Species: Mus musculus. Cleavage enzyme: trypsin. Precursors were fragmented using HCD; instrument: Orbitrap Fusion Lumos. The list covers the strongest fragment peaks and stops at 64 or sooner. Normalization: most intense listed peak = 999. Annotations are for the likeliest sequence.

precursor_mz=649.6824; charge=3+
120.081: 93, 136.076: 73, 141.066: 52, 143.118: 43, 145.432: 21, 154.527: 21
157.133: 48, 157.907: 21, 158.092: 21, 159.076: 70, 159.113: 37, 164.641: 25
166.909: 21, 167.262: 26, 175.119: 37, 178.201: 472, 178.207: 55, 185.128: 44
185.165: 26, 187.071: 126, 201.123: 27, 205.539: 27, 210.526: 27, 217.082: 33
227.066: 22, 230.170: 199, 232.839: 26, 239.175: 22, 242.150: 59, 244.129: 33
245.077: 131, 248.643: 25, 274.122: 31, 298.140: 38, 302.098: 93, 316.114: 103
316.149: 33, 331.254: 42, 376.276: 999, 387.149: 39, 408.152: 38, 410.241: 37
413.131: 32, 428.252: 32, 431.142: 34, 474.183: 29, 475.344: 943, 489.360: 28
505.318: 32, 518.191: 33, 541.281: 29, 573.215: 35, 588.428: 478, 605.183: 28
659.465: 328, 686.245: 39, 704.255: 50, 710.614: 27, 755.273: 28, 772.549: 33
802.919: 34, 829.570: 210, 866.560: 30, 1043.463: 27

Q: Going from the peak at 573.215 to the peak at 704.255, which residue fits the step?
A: The spacing of 131.040 matches methionine (M), whose residue mass is 131.040.

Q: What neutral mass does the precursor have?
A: M = (m/z − 1.00728) × 3 = 1946.025 Da.

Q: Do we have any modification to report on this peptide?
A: Yes, list a TMT 6/10/11-plex tag on K17.

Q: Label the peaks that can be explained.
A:
mz,ion
376.276,y(1) +K(tmt)
475.344,y(2) +V
588.428,y(3) +L
659.465,y(4) +A
772.549,y(5) +L
829.570,y(6) +G
187.071,b(2) +GE
302.098,b(3) +D
431.142,b(4) +E
573.215,b(6) +AA
704.255,b(7) +M
413.131,b(4)-18
686.245,b(7)-18
159.076,a(2)
157.133,internal LA-28
185.128,internal LA
217.082,internal ES
227.066,internal ED-18
242.150,internal GLA
244.129,internal SVG
245.077,internal ED
274.122,internal AAM
298.140,internal VES-18
316.114,internal DEA
316.149,internal VES
387.149,internal DEAA
230.170,whole tag

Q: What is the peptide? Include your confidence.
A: GEDEAAMVESVGLALVK(tmt)
Conf.: almost certain, 99%

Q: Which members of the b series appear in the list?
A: b2, b3, b4, b6 and b7.